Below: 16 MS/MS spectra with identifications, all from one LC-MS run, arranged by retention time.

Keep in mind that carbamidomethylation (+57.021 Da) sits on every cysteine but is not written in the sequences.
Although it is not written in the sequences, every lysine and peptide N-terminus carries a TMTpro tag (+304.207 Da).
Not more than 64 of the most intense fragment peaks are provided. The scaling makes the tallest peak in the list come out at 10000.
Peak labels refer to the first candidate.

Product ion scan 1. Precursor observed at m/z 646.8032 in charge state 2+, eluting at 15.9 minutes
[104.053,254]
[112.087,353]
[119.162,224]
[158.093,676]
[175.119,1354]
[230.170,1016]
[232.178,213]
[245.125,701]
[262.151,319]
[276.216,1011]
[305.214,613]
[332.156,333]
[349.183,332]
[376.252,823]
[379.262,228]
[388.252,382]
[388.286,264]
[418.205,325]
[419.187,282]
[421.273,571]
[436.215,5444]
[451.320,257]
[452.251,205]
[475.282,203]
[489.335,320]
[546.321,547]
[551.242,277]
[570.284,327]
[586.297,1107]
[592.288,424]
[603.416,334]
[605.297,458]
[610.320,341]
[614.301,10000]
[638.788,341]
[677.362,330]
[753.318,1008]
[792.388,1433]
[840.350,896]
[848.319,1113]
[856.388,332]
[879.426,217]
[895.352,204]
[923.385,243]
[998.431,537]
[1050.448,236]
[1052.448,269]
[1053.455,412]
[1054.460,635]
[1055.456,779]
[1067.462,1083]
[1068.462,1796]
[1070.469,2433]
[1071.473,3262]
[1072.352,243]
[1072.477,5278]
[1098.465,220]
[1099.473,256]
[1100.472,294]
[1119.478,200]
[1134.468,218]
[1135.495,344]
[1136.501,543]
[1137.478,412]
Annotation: {"imm M": 104.053, "imm R-NH3": 112.087, "y1-NH3+": 158.093, "y1+": 175.119, "y2-NH3+": 245.125, "y2+": 262.151, "tag ion": 305.214, "y3-NH3+": 332.156, "y3+": 349.183, "y4-H2O+": 418.205, "y4-NH3+": 419.187, "y4+": 436.215, "b1+": 452.251, "b2-CH4SO+": 475.282, "b3-CH4SO+": 546.321, "y5+": 551.242, "b3+": 610.320, "prec-CH4SO++": 614.301, "b4-CH4SO+": 677.362, "y7+": 753.318, "b5-CH4SO+": 792.388, "y8+": 840.350, "b5+": 856.388, "b6-CH4SO+": 879.426, "b8-H2O+": 1099.473, "b8-H2O+ isotope": 1100.472}
Match: M[Oxidation]SAMDSSSR via the M+1 peak
Chance of being right: 99%
Order not shown by the fragments: none

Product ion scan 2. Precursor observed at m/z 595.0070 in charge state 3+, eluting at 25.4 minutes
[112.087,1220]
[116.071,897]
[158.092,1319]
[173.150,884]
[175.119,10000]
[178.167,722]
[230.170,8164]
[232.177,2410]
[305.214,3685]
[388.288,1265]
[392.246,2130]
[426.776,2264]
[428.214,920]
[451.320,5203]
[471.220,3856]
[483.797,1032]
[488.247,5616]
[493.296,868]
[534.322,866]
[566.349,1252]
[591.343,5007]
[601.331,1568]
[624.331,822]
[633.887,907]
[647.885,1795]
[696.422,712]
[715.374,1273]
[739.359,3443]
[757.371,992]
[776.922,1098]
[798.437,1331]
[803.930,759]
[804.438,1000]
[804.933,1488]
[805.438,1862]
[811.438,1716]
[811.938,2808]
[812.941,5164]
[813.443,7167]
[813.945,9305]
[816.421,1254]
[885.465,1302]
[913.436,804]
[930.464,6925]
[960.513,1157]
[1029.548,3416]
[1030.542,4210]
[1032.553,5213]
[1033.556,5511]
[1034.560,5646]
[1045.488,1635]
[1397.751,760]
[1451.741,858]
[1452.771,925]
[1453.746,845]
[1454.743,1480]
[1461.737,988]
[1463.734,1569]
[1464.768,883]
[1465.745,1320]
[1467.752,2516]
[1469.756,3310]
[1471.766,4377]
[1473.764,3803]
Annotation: {"imm R-NH3": 112.087, "y1-NH3+": 158.092, "y1+": 175.119, "tag ion": 305.214, "b2++": 426.776, "y4-NH3+": 471.220, "b3++": 483.797, "y4+": 488.247, "b4++": 534.322, "b5++": 591.343, "y5+": 601.331, "b6++": 647.885, "y6+": 715.374, "y7+": 816.421, "y8-NH3+": 913.436, "y8+": 930.464, "y9+": 1045.488}
Match: KDNTNLPSER via the M+1 peak
Chance of being right: 99%
Order not shown by the fragments: P7-E9

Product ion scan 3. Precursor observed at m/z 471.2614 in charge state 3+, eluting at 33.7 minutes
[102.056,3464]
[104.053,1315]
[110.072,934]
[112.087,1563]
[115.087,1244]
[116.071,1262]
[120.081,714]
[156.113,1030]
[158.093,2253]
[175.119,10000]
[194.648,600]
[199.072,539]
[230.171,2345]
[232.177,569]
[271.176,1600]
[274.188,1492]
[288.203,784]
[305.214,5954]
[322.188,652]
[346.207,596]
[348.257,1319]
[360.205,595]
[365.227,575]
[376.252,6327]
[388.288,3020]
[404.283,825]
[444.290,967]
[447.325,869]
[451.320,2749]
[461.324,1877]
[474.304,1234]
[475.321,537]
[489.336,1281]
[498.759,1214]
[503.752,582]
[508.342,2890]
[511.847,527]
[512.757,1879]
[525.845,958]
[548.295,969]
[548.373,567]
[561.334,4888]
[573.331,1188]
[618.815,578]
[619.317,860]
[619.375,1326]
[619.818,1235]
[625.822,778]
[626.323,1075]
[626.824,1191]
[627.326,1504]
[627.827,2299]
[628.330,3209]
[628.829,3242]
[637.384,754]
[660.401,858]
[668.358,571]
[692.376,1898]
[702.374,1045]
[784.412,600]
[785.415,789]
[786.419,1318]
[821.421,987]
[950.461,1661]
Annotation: {"imm E": 102.056, "imm M": 104.053, "imm R-NH3": 112.087, "y1-NH3+": 158.093, "y1+": 175.119, "y2-NH3+": 271.176, "y2+": 288.203, "tag ion": 305.214, "b3++": 360.205, "y4+": 474.304, "b6-H2O++": 503.752, "b6++": 512.757, "y5+": 561.334, "b2-NH3+": 573.331, "y6+": 692.376, "b3-NH3+": 702.374, "y7+": 821.421, "y8+": 950.461}
Match: REEMSSVLR via the M+1 peak
Chance of being right: 99%
Order not shown by the fragments: none

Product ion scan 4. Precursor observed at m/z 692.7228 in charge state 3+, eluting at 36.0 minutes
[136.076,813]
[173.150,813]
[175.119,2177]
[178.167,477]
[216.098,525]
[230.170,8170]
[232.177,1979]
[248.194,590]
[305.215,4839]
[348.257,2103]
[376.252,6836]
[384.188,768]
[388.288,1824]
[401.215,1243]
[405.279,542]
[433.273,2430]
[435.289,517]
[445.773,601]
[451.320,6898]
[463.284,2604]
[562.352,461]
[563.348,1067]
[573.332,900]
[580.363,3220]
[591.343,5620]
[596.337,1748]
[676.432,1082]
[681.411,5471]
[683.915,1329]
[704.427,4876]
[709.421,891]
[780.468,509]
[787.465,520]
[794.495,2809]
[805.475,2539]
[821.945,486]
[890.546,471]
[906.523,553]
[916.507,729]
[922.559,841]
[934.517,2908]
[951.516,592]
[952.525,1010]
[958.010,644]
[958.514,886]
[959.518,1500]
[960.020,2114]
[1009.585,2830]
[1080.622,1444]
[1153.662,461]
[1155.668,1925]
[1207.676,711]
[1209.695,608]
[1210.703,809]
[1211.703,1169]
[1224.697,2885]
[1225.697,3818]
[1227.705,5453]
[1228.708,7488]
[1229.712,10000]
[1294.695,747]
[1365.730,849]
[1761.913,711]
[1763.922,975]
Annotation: {"imm Y": 136.076, "y1+": 175.119, "tag ion": 305.215, "y3-NH3+": 384.188, "y3+": 401.215, "a1+": 405.279, "b1+": 433.273, "y5++": 445.773, "b2+": 596.337, "b3+": 709.421, "y5+": 890.546, "b6-NH3+": 951.516, "b6-NH3+ isotope": 952.525, "y9+": 1294.695, "y10+": 1365.730}
Match: QYLASTSEGKPER via the M+2 peak
Chance of being right: 90%
Order not shown by the fragments: S5-E8, G9-K10, P11-E12

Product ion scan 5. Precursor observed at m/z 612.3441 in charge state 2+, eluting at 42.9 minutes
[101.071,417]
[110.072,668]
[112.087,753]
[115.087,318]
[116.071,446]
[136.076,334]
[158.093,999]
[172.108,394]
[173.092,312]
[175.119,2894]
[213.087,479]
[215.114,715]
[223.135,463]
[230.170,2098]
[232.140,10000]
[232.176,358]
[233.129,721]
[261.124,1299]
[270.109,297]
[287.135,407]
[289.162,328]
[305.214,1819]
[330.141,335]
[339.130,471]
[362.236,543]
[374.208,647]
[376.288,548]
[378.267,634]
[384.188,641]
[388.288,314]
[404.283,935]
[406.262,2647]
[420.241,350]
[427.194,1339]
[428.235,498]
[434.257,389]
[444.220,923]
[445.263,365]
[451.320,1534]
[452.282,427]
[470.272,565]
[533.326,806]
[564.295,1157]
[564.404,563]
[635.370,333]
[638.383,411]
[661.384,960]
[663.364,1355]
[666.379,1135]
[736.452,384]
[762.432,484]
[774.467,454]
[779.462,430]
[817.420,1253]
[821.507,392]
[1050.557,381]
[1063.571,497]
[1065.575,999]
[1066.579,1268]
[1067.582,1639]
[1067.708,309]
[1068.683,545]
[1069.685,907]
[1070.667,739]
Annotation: {"imm R-NH3": 112.087, "imm Y": 136.076, "y1-NH3+": 158.093, "y1+": 175.119, "PD internal": 213.087, "y2-NH3+": 215.114, "y2+": 232.140, "PY-CO internal": 233.129, "PY internal": 261.124, "PDG internal": 270.109, "tag ion": 305.214, "y3-NH3+": 330.141, "PYL internal": 374.208, "a1+": 378.267, "b1+": 406.262, "y4-NH3+": 427.194, "y4+": 444.220, "a3+": 638.383, "b3+": 666.379, "b4+": 779.462, "y7+": 817.420}
Match: TPYLPDGR via the M+1 peak
Chance of being right: 98%
Order not shown by the fragments: P2-Y3, P5-D6

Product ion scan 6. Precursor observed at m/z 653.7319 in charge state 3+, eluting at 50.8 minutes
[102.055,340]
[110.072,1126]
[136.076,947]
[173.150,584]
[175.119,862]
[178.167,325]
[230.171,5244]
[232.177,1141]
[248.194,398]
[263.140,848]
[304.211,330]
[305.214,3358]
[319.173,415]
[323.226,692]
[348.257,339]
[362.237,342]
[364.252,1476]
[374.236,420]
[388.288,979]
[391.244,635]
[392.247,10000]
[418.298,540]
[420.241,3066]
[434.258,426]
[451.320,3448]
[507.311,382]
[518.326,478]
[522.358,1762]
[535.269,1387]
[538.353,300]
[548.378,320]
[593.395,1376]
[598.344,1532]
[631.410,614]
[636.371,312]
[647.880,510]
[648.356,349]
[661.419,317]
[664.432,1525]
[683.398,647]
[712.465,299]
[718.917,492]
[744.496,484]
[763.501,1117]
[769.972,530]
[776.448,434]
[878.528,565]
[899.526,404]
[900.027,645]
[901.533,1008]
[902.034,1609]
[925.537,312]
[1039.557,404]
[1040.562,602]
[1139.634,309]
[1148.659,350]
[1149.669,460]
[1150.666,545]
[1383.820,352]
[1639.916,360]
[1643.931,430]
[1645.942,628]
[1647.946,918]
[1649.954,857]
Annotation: {"tag ion": 305.214, "a1+": 392.247, "b1+": 420.241, "y1+": 451.320, "y2+": 522.358, "b2+": 535.269, "y3+": 593.395, "b5++": 598.344, "b6++": 647.880, "b3+": 648.356, "DLK internal": 661.419, "y4+": 664.432, "b7++": 683.398, "y8++": 712.465, "b8++": 718.917, "y5+": 763.501, "y9++": 769.972, "DLKD internal": 776.448, "y6+": 878.528}
Match: DDLKDVAAAK via the M+1 peak
Chance of being right: 99%
Order not shown by the fragments: none

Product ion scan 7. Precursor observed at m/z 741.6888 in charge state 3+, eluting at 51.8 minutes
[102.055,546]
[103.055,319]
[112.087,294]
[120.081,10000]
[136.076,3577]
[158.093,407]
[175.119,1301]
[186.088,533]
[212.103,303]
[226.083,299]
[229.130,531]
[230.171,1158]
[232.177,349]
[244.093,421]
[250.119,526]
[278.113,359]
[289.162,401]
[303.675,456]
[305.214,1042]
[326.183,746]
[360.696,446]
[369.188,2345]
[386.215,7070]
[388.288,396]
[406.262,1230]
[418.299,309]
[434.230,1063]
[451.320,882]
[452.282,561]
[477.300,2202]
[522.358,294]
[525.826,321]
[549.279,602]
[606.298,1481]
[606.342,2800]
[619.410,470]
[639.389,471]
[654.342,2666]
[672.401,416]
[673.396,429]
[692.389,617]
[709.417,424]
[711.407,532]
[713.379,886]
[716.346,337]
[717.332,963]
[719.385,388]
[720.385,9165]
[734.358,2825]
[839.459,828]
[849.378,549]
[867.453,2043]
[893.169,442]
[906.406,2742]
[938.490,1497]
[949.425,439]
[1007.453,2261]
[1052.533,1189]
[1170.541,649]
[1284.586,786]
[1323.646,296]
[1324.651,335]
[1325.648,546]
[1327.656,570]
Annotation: {"imm E": 102.055, "imm R-NH3": 112.087, "imm F": 120.081, "imm Y": 136.076, "y1-NH3+": 158.093, "y1+": 175.119, "AN internal": 186.088, "PGG internal": 212.103, "EN-H2O internal": 226.083, "EN internal": 244.093, "NY-CO internal": 250.119, "NY internal": 278.113, "y3+": 289.162, "tag ion": 305.214, "y4-NH3+": 369.188, "y4+": 386.215, "b1+": 406.262, "b2+": 477.300, "y5+": 549.279, "y6+": 606.298, "b3+": 606.342, "a4+": 692.389, "y7-NH3+": 717.332, "b4+": 720.385, "y7+": 734.358, "a5+": 839.459, "y8+": 849.378, "b5+": 867.453, "y9+": 906.406, "b6+": 938.490, "y10+": 1007.453, "b7+": 1052.533}
Match: TAENFANYTGDQGYPGGR via the M+1 peak
Chance of being right: 99%
Order not shown by the fragments: none

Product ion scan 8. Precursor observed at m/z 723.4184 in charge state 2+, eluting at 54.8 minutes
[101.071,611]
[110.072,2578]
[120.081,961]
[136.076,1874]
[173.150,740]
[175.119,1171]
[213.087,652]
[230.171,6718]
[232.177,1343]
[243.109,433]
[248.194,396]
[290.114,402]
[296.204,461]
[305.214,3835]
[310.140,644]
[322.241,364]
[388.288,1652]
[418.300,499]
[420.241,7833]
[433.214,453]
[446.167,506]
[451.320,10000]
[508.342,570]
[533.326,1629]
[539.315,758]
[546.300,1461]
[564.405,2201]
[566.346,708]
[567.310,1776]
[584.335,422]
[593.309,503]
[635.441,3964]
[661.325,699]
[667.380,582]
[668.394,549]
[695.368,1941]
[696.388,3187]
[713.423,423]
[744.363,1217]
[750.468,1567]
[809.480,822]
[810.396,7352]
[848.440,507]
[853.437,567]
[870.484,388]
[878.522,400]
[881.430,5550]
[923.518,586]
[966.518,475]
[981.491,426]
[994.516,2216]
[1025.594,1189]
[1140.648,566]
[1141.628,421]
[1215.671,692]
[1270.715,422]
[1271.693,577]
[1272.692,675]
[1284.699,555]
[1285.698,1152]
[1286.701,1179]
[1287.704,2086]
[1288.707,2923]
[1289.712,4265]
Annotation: {"imm Q": 101.071, "imm F": 120.081, "tag ion": 305.214, "b1+": 420.241, "y1+": 451.320, "a2+": 539.315, "y2+": 564.405, "b2+": 567.310, "y3+": 635.441, "a3+": 667.380, "b3+": 695.368, "y4+": 750.468, "b4+": 810.396, "a5+": 853.437, "y5+": 878.522, "b5+": 881.430, "a6+": 966.518, "b6+": 994.516, "y6+": 1025.594}
Match: DFQDAIK via the M+1 peak
Chance of being right: 99%
Order not shown by the fragments: none

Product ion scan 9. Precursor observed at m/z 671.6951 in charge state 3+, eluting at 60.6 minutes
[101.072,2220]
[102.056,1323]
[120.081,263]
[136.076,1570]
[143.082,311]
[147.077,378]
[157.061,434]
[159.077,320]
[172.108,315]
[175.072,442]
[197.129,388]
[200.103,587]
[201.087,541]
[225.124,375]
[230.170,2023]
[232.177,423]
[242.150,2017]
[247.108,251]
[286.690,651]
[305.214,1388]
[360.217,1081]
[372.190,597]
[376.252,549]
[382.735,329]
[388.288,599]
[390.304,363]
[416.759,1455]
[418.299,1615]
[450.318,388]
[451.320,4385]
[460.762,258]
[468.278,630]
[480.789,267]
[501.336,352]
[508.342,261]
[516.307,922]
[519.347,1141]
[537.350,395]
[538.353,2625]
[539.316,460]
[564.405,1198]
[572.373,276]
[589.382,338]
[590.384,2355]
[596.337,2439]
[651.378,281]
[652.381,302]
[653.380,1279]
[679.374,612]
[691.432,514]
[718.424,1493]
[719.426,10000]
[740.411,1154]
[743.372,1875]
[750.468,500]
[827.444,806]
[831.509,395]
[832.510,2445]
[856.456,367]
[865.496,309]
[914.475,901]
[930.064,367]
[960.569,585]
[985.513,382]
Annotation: {"imm Q": 101.072, "imm E": 102.056, "imm Y": 136.076, "tag ion": 305.214, "y1+": 451.320, "b1+": 468.278, "b2+": 539.316, "y2+": 564.405, "b3+": 596.337, "b4-CH4SO+": 679.374, "b4+": 743.372, "y4+": 750.468, "b5+": 856.456, "y5+": 865.496}
Match: YAGM[Oxidation]LQYDGELK via the M+1 peak
Chance of being right: 98%
Order not shown by the fragments: Q6-Y7, G9-E10

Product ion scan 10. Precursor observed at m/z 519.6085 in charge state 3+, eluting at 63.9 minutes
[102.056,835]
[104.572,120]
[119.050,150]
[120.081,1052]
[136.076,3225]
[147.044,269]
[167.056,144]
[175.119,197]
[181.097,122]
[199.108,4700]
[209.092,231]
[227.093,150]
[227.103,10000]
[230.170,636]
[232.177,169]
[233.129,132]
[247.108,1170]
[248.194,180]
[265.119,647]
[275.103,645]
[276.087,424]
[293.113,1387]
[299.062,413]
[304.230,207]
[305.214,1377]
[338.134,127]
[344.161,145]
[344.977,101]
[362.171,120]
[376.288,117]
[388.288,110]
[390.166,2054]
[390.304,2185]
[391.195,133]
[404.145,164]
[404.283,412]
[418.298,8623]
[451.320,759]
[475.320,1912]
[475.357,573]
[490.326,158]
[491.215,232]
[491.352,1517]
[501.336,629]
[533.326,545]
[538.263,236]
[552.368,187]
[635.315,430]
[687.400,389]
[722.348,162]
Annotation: {"imm E": 102.056, "imm F": 120.081, "y1+": 175.119, "tag ion": 305.214, "a1+": 376.288, "y3+": 391.195, "b1+": 404.283, "b2+": 533.326, "y4+": 538.263, "y5+": 635.315, "b4+": 687.400, "y6+": 722.348}
Match: VEPGFSPFSER via the M+1 peak
Chance of being right: 90%
Order not shown by the fragments: P3-G4, S9-E10

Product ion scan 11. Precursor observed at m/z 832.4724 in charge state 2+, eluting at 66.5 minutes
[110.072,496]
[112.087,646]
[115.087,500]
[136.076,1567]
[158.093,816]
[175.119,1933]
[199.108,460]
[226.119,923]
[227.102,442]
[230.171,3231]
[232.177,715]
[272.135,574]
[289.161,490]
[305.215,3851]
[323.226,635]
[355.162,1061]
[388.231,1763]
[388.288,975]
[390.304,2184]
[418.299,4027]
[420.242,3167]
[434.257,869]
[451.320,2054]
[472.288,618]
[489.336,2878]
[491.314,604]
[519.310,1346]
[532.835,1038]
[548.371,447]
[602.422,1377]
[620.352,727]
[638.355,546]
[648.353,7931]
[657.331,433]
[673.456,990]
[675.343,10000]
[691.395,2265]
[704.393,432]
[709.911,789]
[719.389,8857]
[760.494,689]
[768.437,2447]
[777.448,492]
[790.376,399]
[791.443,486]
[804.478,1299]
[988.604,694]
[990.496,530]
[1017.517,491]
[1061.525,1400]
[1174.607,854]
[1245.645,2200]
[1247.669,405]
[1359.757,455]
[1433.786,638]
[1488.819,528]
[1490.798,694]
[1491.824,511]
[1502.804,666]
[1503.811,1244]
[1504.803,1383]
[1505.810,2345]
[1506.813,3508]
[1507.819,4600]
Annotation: {"imm R-NH3": 112.087, "y1-NH3+": 158.093, "y1+": 175.119, "y3-NH3+": 272.135, "y3+": 289.161, "tag ion": 305.215, "y4+": 388.231, "a1+": 390.304, "b1+": 418.299, "b2+": 489.336, "b3+": 602.422, "y7-H2O+": 657.331, "b4+": 673.456, "y7+": 675.343, "b5+": 760.494, "y8+": 790.376, "b7+": 988.604, "y10+": 990.496, "y11+": 1061.525, "y12+": 1174.607, "y13+": 1245.645, "b13+": 1488.819}
Match: IAIASLDGTEVGGR via the M+1 peak
Chance of being right: 99%
Order not shown by the fragments: G8-E10

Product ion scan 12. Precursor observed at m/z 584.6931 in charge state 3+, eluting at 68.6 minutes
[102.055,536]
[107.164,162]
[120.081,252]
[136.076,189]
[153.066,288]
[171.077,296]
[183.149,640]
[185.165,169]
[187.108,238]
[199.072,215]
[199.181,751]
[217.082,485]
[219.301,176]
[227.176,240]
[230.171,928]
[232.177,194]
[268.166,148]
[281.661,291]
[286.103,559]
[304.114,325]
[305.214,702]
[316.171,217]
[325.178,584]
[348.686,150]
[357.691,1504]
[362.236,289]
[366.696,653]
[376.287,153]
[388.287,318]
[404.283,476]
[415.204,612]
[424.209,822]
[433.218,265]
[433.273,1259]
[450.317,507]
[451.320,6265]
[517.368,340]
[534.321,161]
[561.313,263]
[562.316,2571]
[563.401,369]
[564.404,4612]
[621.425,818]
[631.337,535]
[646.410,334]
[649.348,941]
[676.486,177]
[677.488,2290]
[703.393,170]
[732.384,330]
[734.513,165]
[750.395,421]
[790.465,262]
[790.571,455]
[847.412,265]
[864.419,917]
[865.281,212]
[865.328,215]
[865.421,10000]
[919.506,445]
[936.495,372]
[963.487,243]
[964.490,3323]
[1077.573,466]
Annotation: {"imm E": 102.055, "PIG internal": 268.166, "tag ion": 305.214, "a1+": 376.287, "b1+": 404.283, "y1+": 451.320, "b2+": 517.368, "y2+": 564.404, "y3+": 621.425, "b3+": 646.410, "y4+": 734.513, "b5+": 790.465, "b6+": 919.506}
Match: VLESGEPIGLK via the M+2 peak
Chance of being right: 99%
Order not shown by the fragments: S4-G5

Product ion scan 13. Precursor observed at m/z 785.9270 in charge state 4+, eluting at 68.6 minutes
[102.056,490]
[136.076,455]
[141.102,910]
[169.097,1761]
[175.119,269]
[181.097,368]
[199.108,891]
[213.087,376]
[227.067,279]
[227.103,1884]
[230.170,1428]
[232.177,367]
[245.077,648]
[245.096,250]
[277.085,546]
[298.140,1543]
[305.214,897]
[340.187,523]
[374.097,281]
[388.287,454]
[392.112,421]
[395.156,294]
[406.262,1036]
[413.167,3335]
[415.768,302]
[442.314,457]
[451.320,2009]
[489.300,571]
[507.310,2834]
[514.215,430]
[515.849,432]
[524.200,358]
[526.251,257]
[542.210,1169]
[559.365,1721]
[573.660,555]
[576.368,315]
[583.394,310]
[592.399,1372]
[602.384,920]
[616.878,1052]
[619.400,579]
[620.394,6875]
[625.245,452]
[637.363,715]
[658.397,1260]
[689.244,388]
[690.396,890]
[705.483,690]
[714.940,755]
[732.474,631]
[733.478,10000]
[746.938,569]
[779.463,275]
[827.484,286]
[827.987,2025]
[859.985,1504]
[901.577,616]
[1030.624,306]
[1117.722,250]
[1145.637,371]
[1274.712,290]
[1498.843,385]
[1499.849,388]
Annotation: {"imm E": 102.056, "PA-CO internal": 141.102, "PA internal": 169.097, "PE-CO internal": 199.108, "PE internal": 227.103, "PAE internal": 298.140, "tag ion": 305.214, "PEI internal": 340.187, "b1+": 406.262, "y2++": 442.314, "y1+": 451.320, "b2-H2O+": 489.300, "b2+": 507.310, "y3++": 515.849, "y4++": 559.365, "y9+++": 573.660, "a3+": 592.399, "b3-H2O+": 602.384, "y5++": 616.878, "b3+": 620.394, "y6-CH4SO++": 658.397, "y6++": 690.396, "a4+": 705.483, "y7-CH4SO++": 714.940, "b4+": 733.478, "y7++": 746.938, "y9-CH4SO++": 827.987, "y9++": 859.985, "y4+": 1117.722}
Match: TTILPAEEEMPEIM[Oxidation]DSFKK via the M+3 peak
Chance of being right: 99%
Order not shown by the fragments: P5-M10, P11-E12

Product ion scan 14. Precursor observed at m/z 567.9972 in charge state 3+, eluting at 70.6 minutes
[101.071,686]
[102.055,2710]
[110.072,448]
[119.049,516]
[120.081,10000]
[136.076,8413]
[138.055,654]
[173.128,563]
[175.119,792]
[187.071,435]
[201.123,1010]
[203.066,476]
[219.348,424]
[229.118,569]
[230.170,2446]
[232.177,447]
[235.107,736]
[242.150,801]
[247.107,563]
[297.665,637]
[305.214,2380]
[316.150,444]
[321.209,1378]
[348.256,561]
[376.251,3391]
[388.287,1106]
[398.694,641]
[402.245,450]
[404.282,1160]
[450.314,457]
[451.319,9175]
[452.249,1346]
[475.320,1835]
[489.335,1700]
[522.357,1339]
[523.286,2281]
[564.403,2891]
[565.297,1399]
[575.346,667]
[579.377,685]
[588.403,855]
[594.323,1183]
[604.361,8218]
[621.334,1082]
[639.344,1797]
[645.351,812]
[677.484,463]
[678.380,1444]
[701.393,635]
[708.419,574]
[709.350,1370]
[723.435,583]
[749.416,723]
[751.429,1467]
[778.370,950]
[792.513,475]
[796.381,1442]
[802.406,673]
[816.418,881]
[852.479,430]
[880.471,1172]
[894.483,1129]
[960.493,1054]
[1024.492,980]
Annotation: {"tag ion": 305.214, "DSL internal": 316.150, "y1+": 451.319, "b1+": 452.249, "b2+": 523.286, "y2+": 564.403, "b3+": 594.323, "b4-CH4SO+": 645.351, "y3+": 677.484, "b4+": 709.350, "b5-H2O+": 778.370, "y4+": 792.513, "b5+": 796.381, "b7-CH4SO+": 960.493, "b7+": 1024.492}
Match: M[Oxidation]AADSLDLLK via the M+1 peak
Chance of being right: 99%
Order not shown by the fragments: none

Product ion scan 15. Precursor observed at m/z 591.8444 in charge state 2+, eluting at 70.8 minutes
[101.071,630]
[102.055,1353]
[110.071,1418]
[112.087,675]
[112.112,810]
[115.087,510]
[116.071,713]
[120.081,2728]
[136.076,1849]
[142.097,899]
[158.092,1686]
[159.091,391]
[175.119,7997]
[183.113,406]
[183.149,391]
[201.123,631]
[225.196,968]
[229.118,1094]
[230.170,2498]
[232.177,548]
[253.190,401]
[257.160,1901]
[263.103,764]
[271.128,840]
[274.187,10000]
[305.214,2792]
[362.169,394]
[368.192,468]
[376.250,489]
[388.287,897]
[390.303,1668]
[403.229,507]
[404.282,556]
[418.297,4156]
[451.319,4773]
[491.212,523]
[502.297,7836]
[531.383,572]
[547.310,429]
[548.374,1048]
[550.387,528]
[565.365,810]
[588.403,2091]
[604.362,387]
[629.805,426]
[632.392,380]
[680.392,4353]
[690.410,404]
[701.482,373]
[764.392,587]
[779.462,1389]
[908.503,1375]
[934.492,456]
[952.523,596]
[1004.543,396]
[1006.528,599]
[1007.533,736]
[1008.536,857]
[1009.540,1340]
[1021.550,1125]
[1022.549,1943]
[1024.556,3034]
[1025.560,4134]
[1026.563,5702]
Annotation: {"imm E": 102.055, "imm R-NH3": 112.087, "imm F": 120.081, "y1-NH3+": 158.092, "y1+": 175.119, "VE-CO internal": 201.123, "VE internal": 229.118, "y2-NH3+": 257.160, "FD internal": 263.103, "y2+": 274.187, "tag ion": 305.214, "FDV internal": 362.169, "a1+": 390.303, "y3+": 403.229, "b1+": 418.297, "FDVE internal": 491.212, "y4+": 502.297, "b2+": 565.365, "b3+": 680.392, "y6+": 764.392, "b4+": 779.462, "b5+": 908.503}
Match: LFDVEVR via the M+1 peak
Chance of being right: 99%
Order not shown by the fragments: none

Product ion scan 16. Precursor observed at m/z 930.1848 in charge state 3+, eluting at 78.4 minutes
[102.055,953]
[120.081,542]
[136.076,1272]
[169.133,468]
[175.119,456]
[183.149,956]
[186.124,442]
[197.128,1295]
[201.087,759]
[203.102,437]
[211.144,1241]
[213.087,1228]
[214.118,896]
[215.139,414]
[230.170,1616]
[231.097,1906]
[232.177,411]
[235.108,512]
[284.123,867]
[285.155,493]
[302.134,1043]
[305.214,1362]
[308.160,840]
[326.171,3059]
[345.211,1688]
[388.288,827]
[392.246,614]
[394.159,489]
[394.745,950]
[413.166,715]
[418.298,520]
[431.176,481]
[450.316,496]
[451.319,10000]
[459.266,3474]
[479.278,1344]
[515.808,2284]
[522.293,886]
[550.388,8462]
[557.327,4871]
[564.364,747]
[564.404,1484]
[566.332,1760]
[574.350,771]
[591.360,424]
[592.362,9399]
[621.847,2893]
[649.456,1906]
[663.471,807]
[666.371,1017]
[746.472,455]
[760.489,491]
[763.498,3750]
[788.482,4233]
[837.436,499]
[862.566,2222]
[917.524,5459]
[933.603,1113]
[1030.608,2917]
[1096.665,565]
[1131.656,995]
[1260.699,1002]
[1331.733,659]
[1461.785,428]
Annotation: {"imm E": 102.055, "imm Y": 136.076, "PV-CO internal": 169.133, "LP-CO internal": 183.149, "VN-CO internal": 186.124, "PV internal": 197.128, "EA internal": 201.087, "TE-CO internal": 203.102, "LP internal": 211.144, "TE-H2O internal": 213.087, "VN internal": 214.118, "LT internal": 215.139, "TE internal": 231.097, "YA internal": 235.108, "TEA-H2O internal": 284.123, "AVN internal": 285.155, "TEA internal": 302.134, "tag ion": 305.214, "PVE-H2O internal": 308.160, "PVE internal": 326.171, "b1+": 392.246, "TEY internal": 394.159, "TEAE internal": 431.176, "y1+": 451.319, "b2+": 479.278, "y2+": 550.388, "a3+": 564.364, "b3-H2O+": 574.350, "b3+": 592.362, "y3+": 649.456, "y4-NH3+": 746.472, "a5+": 760.489, "y4+": 763.498, "b5+": 788.482, "y5+": 862.566, "b6+": 917.524, "y6+": 933.603, "b7+": 1030.608, "y7+": 1096.665, "b8+": 1131.656, "b9+": 1260.699, "b10+": 1331.733}
Match: SSLPVELTEAETEYAVNVVK via the M+2 peak
Chance of being right: 99%
From protein: Coatomer subunit gamma (At4g34450, Q0WW26); Residues: 641-660; Order not shown by the fragments: P4-V5, E11-E13

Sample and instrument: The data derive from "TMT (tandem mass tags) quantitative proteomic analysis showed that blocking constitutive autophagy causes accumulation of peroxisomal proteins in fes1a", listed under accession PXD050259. Sample species: Arabidopsis thaliana. Sample details: material: seedlings; medium: MS solid medium. Cleavage enzyme: trypsin. Instrument: Q Exactive HF (fragmentation by HCD).